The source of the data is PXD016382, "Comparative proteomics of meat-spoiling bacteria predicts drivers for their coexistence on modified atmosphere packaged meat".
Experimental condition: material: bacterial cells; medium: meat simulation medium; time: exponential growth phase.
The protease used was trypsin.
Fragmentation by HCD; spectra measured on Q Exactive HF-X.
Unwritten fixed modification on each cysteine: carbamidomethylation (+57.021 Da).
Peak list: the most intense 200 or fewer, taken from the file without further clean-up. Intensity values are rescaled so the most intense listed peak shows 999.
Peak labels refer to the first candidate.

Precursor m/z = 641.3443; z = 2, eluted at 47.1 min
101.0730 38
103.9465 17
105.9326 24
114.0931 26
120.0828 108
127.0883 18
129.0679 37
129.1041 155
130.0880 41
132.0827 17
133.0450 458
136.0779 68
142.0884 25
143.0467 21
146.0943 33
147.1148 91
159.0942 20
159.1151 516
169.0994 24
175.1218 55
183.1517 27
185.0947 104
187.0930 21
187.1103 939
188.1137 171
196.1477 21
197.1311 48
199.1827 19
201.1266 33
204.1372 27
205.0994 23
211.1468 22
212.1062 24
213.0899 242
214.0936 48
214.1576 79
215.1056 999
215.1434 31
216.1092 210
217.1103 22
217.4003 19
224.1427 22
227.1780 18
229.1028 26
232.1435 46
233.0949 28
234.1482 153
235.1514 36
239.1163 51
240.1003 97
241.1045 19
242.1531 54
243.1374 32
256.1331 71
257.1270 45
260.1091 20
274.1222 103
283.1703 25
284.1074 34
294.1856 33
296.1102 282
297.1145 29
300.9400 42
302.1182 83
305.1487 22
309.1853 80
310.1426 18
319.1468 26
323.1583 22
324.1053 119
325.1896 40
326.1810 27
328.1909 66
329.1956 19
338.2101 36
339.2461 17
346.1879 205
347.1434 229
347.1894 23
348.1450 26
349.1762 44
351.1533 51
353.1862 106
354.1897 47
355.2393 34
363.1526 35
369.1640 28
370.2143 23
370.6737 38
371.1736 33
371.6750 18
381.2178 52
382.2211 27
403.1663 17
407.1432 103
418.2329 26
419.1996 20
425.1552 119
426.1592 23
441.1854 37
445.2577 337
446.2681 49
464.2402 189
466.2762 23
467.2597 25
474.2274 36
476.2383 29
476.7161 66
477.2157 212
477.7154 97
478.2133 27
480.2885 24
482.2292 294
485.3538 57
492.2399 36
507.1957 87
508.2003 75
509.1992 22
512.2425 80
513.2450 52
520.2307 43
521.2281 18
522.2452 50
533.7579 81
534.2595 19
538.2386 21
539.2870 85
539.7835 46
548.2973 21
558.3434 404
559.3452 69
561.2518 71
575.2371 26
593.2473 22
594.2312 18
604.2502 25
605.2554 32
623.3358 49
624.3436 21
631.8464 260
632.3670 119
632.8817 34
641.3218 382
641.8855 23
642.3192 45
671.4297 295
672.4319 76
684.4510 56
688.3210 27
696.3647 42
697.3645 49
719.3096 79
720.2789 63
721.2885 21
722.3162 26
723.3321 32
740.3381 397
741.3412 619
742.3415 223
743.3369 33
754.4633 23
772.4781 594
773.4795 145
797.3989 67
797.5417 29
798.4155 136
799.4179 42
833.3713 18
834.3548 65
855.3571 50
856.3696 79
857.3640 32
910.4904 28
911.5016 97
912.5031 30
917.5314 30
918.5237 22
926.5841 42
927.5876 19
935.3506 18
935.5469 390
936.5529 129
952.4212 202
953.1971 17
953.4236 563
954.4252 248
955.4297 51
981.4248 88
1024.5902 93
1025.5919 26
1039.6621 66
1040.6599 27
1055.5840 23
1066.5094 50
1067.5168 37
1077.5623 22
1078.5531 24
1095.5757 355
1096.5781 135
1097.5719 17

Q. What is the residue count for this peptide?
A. 11 residues in total.

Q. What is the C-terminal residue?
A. Arginine, i.e. R.

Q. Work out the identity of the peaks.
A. 187.1103 b2; 772.4781 y7; 159.1151 a2; 133.0450 immonium C(cam); 558.3434 y5; 935.5469 y8; 1095.5757 y9; 445.2577 y4; 671.4297 y6; 347.1434 b3; 346.1879 y3; 188.1137 b2 iso1; 773.4795 y7 iso1; 1096.5781 y9 iso1; 936.5529 y8 iso1; 425.1552 int CYT; 407.1432 int CYT-H2O; 539.2870 y9-H2O^2; 672.4319 y6 iso1; 559.3452 y5 iso1; 136.0779 immonium Y; 175.1218 y1; 232.1435 y2; 539.7835 y9-H2O^2 iso1; 917.5314 y8-H2O; 319.1468 a3; 348.1450 b3 iso1; 169.0994 b2-H2O; 1078.5531 y9-NH3; 426.1592 int CYT iso1; 347.1894 y3 iso1; 754.4633 y7-H2O; 593.2473 b5-H2O; 1077.5623 y9-H2O; 548.2973 y9^2; 538.2386 int CYTL; 1097.5719 y9 iso2

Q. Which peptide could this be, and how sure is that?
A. SVCYTLLVNGR 99%
Likely also present: QQLLTSEVSFK [z=2] - 147.1148 y1; 257.1270 b2; 294.1856 y2; 370.2143 b3; 381.2178 y3; 480.2885 y4; 696.3647 y6